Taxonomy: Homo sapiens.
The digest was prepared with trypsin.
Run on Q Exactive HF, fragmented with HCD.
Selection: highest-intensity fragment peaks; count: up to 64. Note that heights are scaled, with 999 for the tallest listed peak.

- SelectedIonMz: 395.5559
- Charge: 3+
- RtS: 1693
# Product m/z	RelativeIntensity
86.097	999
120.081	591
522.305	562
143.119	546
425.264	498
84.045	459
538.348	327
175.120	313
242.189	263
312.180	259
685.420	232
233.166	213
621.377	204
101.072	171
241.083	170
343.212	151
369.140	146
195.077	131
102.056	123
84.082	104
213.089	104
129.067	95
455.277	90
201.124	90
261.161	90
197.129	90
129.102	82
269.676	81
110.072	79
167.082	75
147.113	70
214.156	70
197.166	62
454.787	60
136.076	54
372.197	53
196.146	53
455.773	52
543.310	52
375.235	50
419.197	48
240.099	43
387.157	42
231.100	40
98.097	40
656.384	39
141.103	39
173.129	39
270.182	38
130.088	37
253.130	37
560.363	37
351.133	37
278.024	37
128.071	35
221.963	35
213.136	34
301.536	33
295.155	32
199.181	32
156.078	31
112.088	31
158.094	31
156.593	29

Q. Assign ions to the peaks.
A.
m/z 175.120: y(1)
m/z 312.180: y(2)
m/z 156.593: y(2)^2+
m/z 425.264: y(3)
m/z 213.136: y(3)^2+
m/z 538.348: y(4)
m/z 269.676: y(4)^2+
m/z 685.420: y(5)
m/z 343.212: y(5)^2+
m/z 387.157: b(3)
m/z 158.094: y(1)-NH3
m/z 295.155: y(2)-NH3
m/z 261.161: y(4)-NH3^2+
m/z 241.083: b(2)-H2O
m/z 369.140: b(3)-H2O
m/z 102.056: a(1)
m/z 231.100: a(2)
m/z 84.045: E-H2O immonium
m/z 86.097: L/I immonium
m/z 101.072: Q immonium
m/z 110.072: H immonium
m/z 112.088: R-NH3 immonium
m/z 120.081: F immonium

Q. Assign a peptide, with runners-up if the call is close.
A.
  EEQIFLLHR [0.99]

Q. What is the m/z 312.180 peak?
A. Ion y(2) is the peak at m/z 312.180: the last 2 residues (HR), charge 1+.

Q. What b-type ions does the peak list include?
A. b3.

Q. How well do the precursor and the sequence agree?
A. The error is +9.2 ppm relative to the theoretical m/z of 395.5523.